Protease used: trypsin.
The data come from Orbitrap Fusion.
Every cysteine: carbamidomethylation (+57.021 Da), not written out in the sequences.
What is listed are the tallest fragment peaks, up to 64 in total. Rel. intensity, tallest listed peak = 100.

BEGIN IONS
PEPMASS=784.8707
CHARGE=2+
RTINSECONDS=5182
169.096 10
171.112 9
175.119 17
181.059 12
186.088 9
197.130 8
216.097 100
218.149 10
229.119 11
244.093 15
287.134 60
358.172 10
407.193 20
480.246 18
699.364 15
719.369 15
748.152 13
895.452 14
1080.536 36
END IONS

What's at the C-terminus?
Lysine, i.e. K.

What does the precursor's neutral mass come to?
It comes to 1567.727 Da, via (m/z − 1.00728) × 2.

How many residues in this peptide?
A total of 15 residues.

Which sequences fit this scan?
1) SQAAMNATNTVFDAK | confident

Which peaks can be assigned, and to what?
186.088  NA internal
216.097  b2
218.149  y2
287.134  b3
358.172  b4
480.246  y4
895.452  y8
1080.536  y10

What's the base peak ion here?
The ion b2 gives the peak at m/z 216.097; it corresponds to the first 2 residues (SQ), charge 1+.

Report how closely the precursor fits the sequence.
Error -2.0 ppm vs. calculated m/z 784.8723.